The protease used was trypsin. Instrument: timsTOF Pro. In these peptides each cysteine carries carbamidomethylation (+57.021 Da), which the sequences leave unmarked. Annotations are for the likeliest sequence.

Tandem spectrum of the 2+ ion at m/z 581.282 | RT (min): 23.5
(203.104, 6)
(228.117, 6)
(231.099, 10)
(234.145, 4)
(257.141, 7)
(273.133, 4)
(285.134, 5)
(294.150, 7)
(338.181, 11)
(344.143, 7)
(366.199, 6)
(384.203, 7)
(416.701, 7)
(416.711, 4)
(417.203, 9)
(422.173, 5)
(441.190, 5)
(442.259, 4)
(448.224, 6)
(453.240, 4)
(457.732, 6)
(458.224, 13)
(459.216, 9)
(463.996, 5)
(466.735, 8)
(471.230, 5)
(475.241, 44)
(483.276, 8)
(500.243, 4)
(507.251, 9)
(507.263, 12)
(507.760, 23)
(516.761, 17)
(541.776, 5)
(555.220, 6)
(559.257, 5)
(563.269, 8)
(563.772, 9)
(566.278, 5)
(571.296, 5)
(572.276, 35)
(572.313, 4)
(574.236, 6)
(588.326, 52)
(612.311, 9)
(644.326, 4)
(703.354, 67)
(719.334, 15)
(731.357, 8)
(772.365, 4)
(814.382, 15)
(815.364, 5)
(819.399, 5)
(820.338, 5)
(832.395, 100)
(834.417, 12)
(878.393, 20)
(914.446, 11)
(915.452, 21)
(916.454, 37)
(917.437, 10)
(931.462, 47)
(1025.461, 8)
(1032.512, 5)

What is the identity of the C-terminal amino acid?
Arginine, R.

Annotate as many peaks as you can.
338.181,y2 +YR
475.241,y3 +H
588.326,y4 +L
703.354,y5 +D
832.395,y6 +E
416.701,y6++
931.462,y7 +V
1032.512,y8 +T
516.761,y8++
231.099,b2 +ET
574.236,b5 +VED
571.296,y4-NH3
814.382,y6-H2O
815.364,y6-NH3
914.446,y7-NH3
507.760,y8-H2O++
203.104,a2
572.276,precursor-H2O++
344.143,internal VED

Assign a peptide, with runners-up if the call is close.
ETVEDLHYR - 99%
Likely also present: HFIVDECDK/2 at m/z 581.76, with b2 285.134, y3 422.173, b5 612.311, y7 878.393, y8 1025.461